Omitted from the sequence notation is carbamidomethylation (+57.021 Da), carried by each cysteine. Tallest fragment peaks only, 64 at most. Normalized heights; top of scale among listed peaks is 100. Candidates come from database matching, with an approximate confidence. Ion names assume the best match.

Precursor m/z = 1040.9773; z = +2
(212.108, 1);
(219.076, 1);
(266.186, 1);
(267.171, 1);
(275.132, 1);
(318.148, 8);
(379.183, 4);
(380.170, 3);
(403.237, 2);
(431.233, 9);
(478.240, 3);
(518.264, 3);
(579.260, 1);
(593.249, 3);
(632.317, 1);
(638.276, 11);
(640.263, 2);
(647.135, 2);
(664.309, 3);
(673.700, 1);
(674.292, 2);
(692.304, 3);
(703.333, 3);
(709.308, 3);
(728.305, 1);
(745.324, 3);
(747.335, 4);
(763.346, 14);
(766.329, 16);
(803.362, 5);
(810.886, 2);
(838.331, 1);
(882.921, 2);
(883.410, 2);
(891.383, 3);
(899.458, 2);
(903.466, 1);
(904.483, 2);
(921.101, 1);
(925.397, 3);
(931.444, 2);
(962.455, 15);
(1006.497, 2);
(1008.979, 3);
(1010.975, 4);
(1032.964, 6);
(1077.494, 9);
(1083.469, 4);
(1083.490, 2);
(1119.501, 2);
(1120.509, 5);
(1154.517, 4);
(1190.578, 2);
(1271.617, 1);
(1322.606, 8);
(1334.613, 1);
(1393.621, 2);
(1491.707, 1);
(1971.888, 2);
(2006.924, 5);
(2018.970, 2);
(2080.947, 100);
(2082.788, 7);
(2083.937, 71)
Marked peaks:
219.076,b2
318.148,b3
379.183,y3
403.237,a4
431.233,b4
478.240,y4
518.264,b5
632.317,b6
638.276,y5
709.308,y6
747.335,b7
766.329,y7
891.383,b9
962.455,y9
1008.979,prec-64^2+
1077.494,y10
1119.501,b11
1190.578,y11
1334.613,y13
2080.947,prec
Likeliest peptide: M[+15.9949]AVISNDGSIDPVGACVGM[+15.9949]R
Estimated confidence: high
Next best: none
Elemental formula: C83H141N25O31S3
Intensity explained: 50%

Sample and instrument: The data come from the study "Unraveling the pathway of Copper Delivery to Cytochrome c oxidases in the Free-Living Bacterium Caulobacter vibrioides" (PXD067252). The sample was sourced from Caulobacter vibrioides NA1000. Recorded for this sample: strain: NA1000; material: whole cells. The protease used was trypsin. Acquisition was done on timsTOF Pro.